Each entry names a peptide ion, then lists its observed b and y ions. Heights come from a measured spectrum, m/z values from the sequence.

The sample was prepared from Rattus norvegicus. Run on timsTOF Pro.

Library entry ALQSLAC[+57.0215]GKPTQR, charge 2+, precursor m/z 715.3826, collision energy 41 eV
<peaks>
m_z=313.187; RelativeIntensity=41; assignment=b_3+
m_z=400.219; RelativeIntensity=49; assignment=b_4+
m_z=404.225; RelativeIntensity=21; assignment=y_3+
m_z=501.278; RelativeIntensity=49; assignment=y_4+
m_z=513.303; RelativeIntensity=21; assignment=b_5+
m_z=584.340; RelativeIntensity=40; assignment=b_6+
m_z=629.373; RelativeIntensity=27; assignment=y_5+
m_z=686.394; RelativeIntensity=33; assignment=y_6+
m_z=744.371; RelativeIntensity=13; assignment=b_7+
m_z=846.425; RelativeIntensity=100; assignment=y_7+
m_z=917.462; RelativeIntensity=91; assignment=y_8+
m_z=929.487; RelativeIntensity=19; assignment=b_9+
m_z=1030.546; RelativeIntensity=20; assignment=y_9+
m_z=1117.578; RelativeIntensity=51; assignment=y_10+
m_z=1127.588; RelativeIntensity=3; assignment=b_11+
m_z=1245.637; RelativeIntensity=21; assignment=y_11+
</peaks>

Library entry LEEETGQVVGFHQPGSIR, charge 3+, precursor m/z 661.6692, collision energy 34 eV
<peaks>
m_z=243.134; RelativeIntensity=43; assignment=b_2+
m_z=372.177; RelativeIntensity=21; assignment=b_3+
m_z=375.235; RelativeIntensity=21; assignment=y_3+
m_z=397.717; RelativeIntensity=16; assignment=y_7++
m_z=471.251; RelativeIntensity=15; assignment=y_8++
m_z=499.762; RelativeIntensity=46; assignment=y_9++
m_z=501.219; RelativeIntensity=21; assignment=b_4+
m_z=529.309; RelativeIntensity=71; assignment=y_5+
m_z=549.296; RelativeIntensity=29; assignment=y_10++
m_z=598.830; RelativeIntensity=52; assignment=y_11++
m_z=602.267; RelativeIntensity=35; assignment=b_5+
m_z=657.368; RelativeIntensity=53; assignment=y_6+
m_z=659.288; RelativeIntensity=6; assignment=b_6+
m_z=662.860; RelativeIntensity=23; assignment=y_12++
m_z=691.370; RelativeIntensity=73; assignment=y_13++
m_z=741.894; RelativeIntensity=82; assignment=y_14++
m_z=787.347; RelativeIntensity=14; assignment=b_7+
m_z=794.427; RelativeIntensity=34; assignment=y_7+
m_z=806.416; RelativeIntensity=100; assignment=y_15++
m_z=848.402; RelativeIntensity=23; assignment=b_16++
m_z=870.937; RelativeIntensity=66; assignment=y_16++
m_z=886.415; RelativeIntensity=16; assignment=b_8+
m_z=935.458; RelativeIntensity=27; assignment=y_17++
m_z=941.495; RelativeIntensity=20; assignment=y_8+
m_z=985.484; RelativeIntensity=5; assignment=b_9+
m_z=998.517; RelativeIntensity=51; assignment=y_9+
m_z=1097.585; RelativeIntensity=17; assignment=y_10+
m_z=1196.653; RelativeIntensity=13; assignment=y_11+
m_z=1324.712; RelativeIntensity=3; assignment=y_12+
m_z=1381.734; RelativeIntensity=13; assignment=y_13+
</peaks>

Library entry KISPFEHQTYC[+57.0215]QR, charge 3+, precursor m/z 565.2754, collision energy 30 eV
<peaks>
m_z=329.218; RelativeIntensity=31; assignment=b_3+
m_z=420.224; RelativeIntensity=60; assignment=b_7++
m_z=463.208; RelativeIntensity=26; assignment=y_3+
m_z=626.271; RelativeIntensity=36; assignment=y_4+
m_z=683.304; RelativeIntensity=100; assignment=y_10++
m_z=696.324; RelativeIntensity=22; assignment=b_11++
m_z=702.382; RelativeIntensity=51; assignment=b_6+
m_z=726.820; RelativeIntensity=33; assignment=y_11++
m_z=727.319; RelativeIntensity=52; assignment=y_5+
m_z=783.362; RelativeIntensity=69; assignment=y_12++
m_z=839.441; RelativeIntensity=23; assignment=b_7+
m_z=855.378; RelativeIntensity=19; assignment=y_6+
m_z=992.437; RelativeIntensity=26; assignment=y_7+
</peaks>

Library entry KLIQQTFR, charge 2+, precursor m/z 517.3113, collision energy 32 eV
<peaks>
m_z=322.187; RelativeIntensity=76; assignment=y_2+
m_z=355.270; RelativeIntensity=52; assignment=b_3+
m_z=423.235; RelativeIntensity=59; assignment=y_3+
m_z=551.294; RelativeIntensity=38; assignment=y_4+
m_z=611.388; RelativeIntensity=41; assignment=b_5+
m_z=679.352; RelativeIntensity=100; assignment=y_5+
m_z=712.435; RelativeIntensity=55; assignment=b_6+
m_z=792.436; RelativeIntensity=70; assignment=y_6+
m_z=859.504; RelativeIntensity=52; assignment=b_7+
m_z=905.520; RelativeIntensity=33; assignment=y_7+
</peaks>